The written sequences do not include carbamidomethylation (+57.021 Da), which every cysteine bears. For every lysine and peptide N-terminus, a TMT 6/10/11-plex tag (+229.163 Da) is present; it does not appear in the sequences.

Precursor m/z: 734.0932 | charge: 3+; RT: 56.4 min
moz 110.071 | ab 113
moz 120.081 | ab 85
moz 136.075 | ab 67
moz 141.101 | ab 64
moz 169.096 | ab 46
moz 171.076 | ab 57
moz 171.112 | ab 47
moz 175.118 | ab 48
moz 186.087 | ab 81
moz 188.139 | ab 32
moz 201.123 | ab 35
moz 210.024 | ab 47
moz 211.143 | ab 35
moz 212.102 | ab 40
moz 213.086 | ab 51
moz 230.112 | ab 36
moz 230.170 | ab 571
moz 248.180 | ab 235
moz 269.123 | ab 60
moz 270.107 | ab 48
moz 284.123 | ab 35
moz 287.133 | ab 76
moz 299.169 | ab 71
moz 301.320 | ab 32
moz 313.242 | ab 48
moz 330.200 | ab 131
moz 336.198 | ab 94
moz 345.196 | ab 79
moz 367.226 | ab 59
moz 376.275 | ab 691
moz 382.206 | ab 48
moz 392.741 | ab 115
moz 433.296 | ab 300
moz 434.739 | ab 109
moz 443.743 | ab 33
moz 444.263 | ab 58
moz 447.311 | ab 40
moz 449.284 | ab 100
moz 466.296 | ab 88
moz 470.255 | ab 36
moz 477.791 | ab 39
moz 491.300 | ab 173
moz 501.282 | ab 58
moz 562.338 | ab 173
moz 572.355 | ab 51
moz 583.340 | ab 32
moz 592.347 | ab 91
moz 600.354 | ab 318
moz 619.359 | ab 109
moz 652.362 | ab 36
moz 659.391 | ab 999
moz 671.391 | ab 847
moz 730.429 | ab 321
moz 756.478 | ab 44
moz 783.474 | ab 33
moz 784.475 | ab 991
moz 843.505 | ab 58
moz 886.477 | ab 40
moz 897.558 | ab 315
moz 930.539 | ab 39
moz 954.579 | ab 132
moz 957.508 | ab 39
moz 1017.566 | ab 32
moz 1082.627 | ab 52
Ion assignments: 376.275 y1 | 491.300 y2 | 562.338 y3 | 659.391 y4 | 330.200 y4^2+ | 730.429 y5 | 843.505 y6 | 930.539 y7 | 1017.566 y8 | 619.359 y17^3+ | 345.196 b1 | 444.263 b2 | 501.282 b3 | 600.354 b4 | 671.391 b5 | 784.475 b6 | 897.558 b7 | 954.579 b8 | 1082.627 b9 | 572.355 a4 | 756.478 a6 | 141.101 int(AP-CO) | 169.096 int(AP) | 171.112 int(VA) | 186.087 int(GQ) | 201.123 int(SL) | 212.102 int(QT-H2O) | 230.112 int(QT) | 269.123 int(GQT-H2O) | 284.123 int(PAD) | 287.133 int(GQT) | 299.169 int(IGQ) | 230.170 whole tag
Rank 1: DVGVAIIGQTSSLAPADK - 99%
Modified residues: only the fixed ones | Formula: C91[13C]8H168N22[15N]2O31 | Calculated mass: 2199.2516 Da | Precursor mass error: +2.8 ppm | Bond coverage: 17 of 17 | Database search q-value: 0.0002 | Observed mass: 2199.258 Da

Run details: The proteins had been digested by trypsin.